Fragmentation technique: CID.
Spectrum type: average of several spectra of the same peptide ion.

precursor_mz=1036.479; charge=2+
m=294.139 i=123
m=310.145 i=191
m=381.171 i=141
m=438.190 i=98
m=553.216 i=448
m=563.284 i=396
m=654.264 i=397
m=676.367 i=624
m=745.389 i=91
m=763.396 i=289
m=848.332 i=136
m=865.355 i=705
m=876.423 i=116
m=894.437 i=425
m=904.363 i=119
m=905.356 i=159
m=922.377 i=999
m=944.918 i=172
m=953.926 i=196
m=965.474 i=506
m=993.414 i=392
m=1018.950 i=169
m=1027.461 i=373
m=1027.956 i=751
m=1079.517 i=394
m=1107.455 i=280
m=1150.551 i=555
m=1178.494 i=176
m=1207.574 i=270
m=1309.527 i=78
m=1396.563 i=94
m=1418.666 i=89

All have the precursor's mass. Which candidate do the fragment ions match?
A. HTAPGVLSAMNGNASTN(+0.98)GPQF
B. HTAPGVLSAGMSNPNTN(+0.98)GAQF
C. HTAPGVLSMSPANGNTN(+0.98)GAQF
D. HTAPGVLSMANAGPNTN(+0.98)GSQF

D - HTAPGVLSMANAGPNTN(+0.98)GSQF.

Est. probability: 95%
Peak annotations: y2+ = 294.14; b3+ = 310.15; y3+ = 381.17; y4+ = 438.19; y5+ = 553.22; b6+ = 563.28; y6+ = 654.26; b7+ = 676.37; b8-H2O+ = 745.39; b8+ = 763.40; y8-NH3+ = 848.33; y8+ = 865.36; b9-H2O+ = 876.42; b9+ = 894.44; y9-H2O+ = 904.36; y9-NH3+ = 905.36; y9+ = 922.38; b20-H2O++ = 944.92; b20++ = 953.93; b10+ = 965.47; y10+ = 993.41; prec-H2O++ = 1027.46; prec-NH3++ = 1027.96; b11+ = 1079.52; y11+ = 1107.46; b12+ = 1150.55; y12+ = 1178.49; b13+ = 1207.57; y13+ = 1309.53; y14+ = 1396.56; b15+ = 1418.67